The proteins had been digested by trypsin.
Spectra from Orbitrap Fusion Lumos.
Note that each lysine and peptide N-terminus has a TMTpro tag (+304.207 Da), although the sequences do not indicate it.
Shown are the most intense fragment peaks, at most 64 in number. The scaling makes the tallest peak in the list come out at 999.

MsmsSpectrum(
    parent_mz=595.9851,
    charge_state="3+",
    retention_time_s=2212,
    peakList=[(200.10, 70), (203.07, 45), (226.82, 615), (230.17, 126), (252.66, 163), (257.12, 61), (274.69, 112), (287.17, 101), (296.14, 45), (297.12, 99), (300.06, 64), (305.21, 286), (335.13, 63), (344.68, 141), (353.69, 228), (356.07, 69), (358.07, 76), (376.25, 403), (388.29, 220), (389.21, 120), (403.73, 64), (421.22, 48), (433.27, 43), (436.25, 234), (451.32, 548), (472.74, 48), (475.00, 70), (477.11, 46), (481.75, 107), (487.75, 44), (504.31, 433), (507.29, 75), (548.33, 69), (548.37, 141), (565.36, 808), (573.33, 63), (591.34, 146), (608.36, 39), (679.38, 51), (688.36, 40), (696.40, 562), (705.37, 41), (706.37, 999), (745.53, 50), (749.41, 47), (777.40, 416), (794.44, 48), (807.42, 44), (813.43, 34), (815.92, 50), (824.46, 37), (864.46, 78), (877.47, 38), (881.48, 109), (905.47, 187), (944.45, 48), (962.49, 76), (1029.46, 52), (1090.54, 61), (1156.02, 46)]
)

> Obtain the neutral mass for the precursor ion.
The m/z less the proton mass (1.00728), all multiplied by 3, is 1784.933 Da.

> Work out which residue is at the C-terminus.
Residue: lysine (K).

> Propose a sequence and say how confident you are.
{"AQSDAQGQMNK": "99%"}

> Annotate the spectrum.
706.37 b4, 565.36 y2, 696.40 y3, 451.32 y1, 504.31 b2, 777.40 b5, 376.25 b1, 305.21 tag ion, 905.47 b6, 591.34 b3, 881.48 y5, 864.46 y5-NH3, 962.49 b7, 200.10 int. AQ, 573.33 b3-H2O, 1090.54 b8, 257.12 int. AQG, 679.38 y3-NH3, 749.41 a5, 203.07 int. SD, 688.36 b4-H2O, 877.47 a6, 824.46 y4

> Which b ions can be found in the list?
b1, b2, b3, b4, b5, b6, b7 and b8.

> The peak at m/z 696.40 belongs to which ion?
At m/z 696.40: y3, corresponding to the last 3 residues (MNK), charge 1+.